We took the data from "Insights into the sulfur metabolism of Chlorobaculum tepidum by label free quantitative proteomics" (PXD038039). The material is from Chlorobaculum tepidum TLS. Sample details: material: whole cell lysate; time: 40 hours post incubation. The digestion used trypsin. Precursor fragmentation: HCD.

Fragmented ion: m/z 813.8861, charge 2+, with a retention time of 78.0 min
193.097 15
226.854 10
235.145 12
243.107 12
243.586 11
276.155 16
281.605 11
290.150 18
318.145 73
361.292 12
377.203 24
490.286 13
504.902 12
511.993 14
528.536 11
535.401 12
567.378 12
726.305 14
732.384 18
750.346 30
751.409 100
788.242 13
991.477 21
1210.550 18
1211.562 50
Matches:
1. PGYVGYEEGGQLTEK [0.90]
Elemental formula: C72H107N17O26 | Backbone bonds with an ion: 6 of 14 | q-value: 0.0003 | Measured neutral mass: 1625.758 Da | Termini: one end was not made by the enzyme
What each peak is:
- internal GGQ, 243.107
- y2, 276.155
- a3, 290.150
- b3, 318.145
- y3, 377.203
- y4, 490.286
- y7, 732.384
- y11, 1210.550